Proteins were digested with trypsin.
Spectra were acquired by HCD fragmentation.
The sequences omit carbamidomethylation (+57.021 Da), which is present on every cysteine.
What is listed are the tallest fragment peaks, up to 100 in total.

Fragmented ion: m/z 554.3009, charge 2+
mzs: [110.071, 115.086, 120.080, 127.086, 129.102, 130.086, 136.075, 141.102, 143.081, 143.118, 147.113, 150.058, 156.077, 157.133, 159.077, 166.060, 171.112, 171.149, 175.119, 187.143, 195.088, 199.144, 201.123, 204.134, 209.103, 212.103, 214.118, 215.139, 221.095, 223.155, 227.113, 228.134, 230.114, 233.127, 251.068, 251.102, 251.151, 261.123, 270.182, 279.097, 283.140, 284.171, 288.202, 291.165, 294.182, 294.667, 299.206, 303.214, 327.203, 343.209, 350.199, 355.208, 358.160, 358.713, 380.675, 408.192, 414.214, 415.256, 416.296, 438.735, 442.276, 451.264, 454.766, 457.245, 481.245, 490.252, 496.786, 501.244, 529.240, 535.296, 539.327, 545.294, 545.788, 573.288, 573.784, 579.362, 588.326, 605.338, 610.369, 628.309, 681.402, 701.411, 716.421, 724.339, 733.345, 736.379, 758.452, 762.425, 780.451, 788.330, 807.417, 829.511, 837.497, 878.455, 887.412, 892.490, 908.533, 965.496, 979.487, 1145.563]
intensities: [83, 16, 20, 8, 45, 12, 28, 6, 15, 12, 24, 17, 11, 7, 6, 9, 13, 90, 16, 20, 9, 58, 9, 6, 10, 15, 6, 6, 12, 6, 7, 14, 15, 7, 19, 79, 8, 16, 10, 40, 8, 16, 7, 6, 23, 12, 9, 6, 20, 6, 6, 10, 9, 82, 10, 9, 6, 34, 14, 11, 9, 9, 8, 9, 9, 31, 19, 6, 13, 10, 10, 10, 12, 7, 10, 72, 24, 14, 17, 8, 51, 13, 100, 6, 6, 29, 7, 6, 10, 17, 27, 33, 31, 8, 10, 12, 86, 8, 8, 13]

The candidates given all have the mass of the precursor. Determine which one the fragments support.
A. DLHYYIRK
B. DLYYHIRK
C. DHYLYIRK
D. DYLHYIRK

Candidate D.

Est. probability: 99%
Fragment ions:
147.113 y1
303.214 y2
416.296 y3
579.362 y4
716.421 y5
358.713 y5 2+
829.511 y6
415.256 y6 2+
496.786 y7 2+
279.097 b2
529.240 b4
481.245 b7 2+
129.102 y1-H2O
130.086 y1-NH3
350.199 y5-NH3 2+
251.102 a2
501.244 a4
545.294 precursor-H2O 2+
545.788 precursor-NH3 2+
414.214 int(YLH)
110.071 H immonium
136.075 Y immonium
Looks chimeric with: VVAGVAAALAHK, 2+, precursor 553.84. Ions: b2 199.144, b3 270.182, y2 284.171, b4 327.203, y3 355.208, y5 539.327, y6 610.369, y7 681.402, y9 837.497, y10 908.533